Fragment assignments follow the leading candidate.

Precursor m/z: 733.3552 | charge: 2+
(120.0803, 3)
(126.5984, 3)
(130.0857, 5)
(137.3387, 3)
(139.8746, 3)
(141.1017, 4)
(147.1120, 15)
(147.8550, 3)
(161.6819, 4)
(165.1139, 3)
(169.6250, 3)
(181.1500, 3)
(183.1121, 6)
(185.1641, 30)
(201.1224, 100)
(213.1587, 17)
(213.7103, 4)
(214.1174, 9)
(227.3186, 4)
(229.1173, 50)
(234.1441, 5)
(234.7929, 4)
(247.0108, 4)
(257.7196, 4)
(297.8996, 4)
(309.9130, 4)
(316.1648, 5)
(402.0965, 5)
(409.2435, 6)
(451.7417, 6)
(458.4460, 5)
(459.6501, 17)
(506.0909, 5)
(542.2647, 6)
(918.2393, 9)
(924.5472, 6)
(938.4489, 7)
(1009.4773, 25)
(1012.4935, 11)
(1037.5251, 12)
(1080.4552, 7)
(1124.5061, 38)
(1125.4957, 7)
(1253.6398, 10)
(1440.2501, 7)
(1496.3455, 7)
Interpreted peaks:
* 147.11 = y1 +K
* 409.24 = y3 +YV
* 938.45 = y8
* 1009.48 = y9 +A
* 1124.51 = y10 +D
* 229.12 = b2 +DI
* 130.09 = y1-NH3
* 201.12 = a2
Top candidate: DILDADGDEIYVK, high, 99%
Formula: C64H100N14O25; Backbone bonds with an ion: 6 of 12; Residues the ladder does not order: D1-I2, D6-I10, Y11-V12

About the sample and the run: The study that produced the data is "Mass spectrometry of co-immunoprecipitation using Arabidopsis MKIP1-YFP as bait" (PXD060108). The biological material was derived from Arabidopsis thaliana. Sample conditions: strain: Col-0; extract: anti-YFP co-immunoprecipitate. Cleavage enzyme: trypsin. Spectrometer: Q Exactive. Note that fragments of known charge are reported as if singly charged.